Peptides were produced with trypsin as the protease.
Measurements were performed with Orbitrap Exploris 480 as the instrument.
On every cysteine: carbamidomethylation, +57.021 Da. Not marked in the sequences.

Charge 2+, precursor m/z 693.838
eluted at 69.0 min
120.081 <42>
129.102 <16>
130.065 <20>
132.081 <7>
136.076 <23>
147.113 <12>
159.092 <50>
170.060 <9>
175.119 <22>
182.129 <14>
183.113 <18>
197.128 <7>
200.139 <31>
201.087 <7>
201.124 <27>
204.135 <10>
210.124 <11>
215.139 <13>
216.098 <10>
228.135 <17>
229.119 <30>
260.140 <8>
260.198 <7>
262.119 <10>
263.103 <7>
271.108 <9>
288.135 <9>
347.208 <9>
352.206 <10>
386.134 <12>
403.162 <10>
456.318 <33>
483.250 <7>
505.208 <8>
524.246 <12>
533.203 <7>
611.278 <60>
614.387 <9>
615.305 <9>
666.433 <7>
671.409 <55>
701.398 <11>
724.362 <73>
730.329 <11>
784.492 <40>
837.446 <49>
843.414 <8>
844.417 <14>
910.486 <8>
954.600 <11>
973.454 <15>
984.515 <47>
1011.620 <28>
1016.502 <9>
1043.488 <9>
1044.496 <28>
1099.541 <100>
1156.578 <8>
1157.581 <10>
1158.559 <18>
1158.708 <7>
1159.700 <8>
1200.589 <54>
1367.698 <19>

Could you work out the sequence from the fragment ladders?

The precursor's neutral mass is 1385.661 Da, given m/z 693.838 and charge 2+.

y ladder, read from the C-terminal end, beginning with water plus a proton (19.018):
y1 175.119: +156.101 = R
y? 524.246: +349.127 = a gap that may be W + Y (this step gives no order)
y? 611.278: +87.032 = S
y? 724.362: +113.084 = L/I
y? 837.446: +113.084 = L/I
y? 984.515: +147.069 = F
y? 1099.541: +115.026 = D
y? 1200.589: +101.048 = T
The gap from the last y ion to the whole peptide (MH+) is 186.08, which corresponds to W

b ladder as read from the N-terminus, with a proton (1.007) as the base:
b2 288.135: +287.128 = a gap that may be M + R, or T + W (this step gives no order)
b3 403.162: +115.027 = D

That gives WTDFLLS[gap 349.127]R; these steps do not settle the rest. Each L may be isoleucine.

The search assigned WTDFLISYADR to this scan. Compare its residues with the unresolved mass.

YAD weighs 349.127, for the gap of 349.127.
Total: 1385.662 Da calculated, 1385.661 Da from the precursor.

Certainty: very strong
Explained peaks:
mz,ion
175.119,y1
524.246,y4
611.278,y5
724.362,y6
837.446,y7
984.515,y8
1099.541,y9
1200.589,y10
288.135,b2
403.162,b3
260.140,a2
183.113,internal IS-H2O
201.124,internal IS
263.103,internal DF
120.081,immonium F
136.076,immonium Y
159.092,immonium W